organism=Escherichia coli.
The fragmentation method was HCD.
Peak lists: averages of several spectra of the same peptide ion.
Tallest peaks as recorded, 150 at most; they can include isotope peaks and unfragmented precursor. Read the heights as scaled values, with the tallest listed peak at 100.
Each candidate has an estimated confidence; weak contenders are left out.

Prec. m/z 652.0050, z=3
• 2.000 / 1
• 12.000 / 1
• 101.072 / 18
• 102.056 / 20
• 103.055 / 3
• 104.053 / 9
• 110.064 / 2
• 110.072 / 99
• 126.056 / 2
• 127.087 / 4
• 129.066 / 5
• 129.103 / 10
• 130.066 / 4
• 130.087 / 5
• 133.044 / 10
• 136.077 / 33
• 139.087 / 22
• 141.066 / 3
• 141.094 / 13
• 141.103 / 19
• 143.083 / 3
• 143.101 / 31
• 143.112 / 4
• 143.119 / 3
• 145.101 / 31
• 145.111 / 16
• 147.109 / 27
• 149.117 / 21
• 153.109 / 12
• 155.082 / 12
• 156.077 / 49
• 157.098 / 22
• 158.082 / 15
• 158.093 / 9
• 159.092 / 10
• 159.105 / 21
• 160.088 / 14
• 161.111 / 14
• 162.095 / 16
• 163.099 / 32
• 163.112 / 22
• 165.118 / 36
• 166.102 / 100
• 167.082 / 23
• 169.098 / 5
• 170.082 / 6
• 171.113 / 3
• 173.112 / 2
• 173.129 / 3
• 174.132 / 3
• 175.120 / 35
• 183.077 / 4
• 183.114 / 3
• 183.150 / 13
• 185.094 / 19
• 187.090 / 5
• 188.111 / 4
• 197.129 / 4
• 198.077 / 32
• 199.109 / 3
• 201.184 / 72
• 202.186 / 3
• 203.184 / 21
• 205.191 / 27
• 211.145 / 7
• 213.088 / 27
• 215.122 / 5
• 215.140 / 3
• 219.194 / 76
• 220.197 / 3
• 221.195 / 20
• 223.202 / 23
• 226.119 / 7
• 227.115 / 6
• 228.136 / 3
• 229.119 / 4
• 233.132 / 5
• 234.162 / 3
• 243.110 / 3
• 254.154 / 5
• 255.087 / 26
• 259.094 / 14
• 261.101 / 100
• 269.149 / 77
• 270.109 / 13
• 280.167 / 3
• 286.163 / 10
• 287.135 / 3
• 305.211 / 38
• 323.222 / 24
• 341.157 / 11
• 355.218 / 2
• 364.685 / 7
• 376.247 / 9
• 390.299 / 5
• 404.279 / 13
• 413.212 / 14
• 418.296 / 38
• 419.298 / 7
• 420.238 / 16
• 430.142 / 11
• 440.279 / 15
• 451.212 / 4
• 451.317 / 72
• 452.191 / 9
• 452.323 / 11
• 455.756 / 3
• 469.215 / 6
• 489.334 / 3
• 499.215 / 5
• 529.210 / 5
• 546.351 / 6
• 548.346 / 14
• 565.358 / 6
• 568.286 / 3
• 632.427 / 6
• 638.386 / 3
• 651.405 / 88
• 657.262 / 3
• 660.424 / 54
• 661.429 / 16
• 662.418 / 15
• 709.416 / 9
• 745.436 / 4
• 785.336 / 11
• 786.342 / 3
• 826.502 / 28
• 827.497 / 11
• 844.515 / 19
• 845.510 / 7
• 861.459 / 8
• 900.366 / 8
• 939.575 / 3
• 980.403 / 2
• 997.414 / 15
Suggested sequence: [iTRAQ8plex]-IELPSIPDGC[Carbamidomethyl]VQNAH 99%
Elemental formula: C77[13C]7H136N23[15N]O27S
Monoisotopic mass: 1952.9933 Da
Source protein: dTDP-4-amino-4,6-dideoxygalactose transaminase (wecE, P27833)
Residues: 277-291
Organism: Escherichia coli
What each peak is: 101.072 Imm-Q, 102.056 Imm-E, 110.072 Imm-H, 133.044 Imm-C(cam), 156.077 y1, 227.115 y2, 305.211 tag ion, 341.157 y3, 390.299 a1, 418.296 b1, 419.298 b1+i, 451.212 y4-18, 452.191 y4-17, 469.215 y4, 499.215 y9^2, 568.286 y5, 632.427 a3, 660.424 b3, 661.429 b3+i, 785.336 y7, 786.342 y7+i, 826.502 b5-18, 827.497 b5-18+i, 844.515 b5, 845.510 b5+i, 900.366 y8, 939.575 b6-18, 980.403 y9-17, 997.414 y9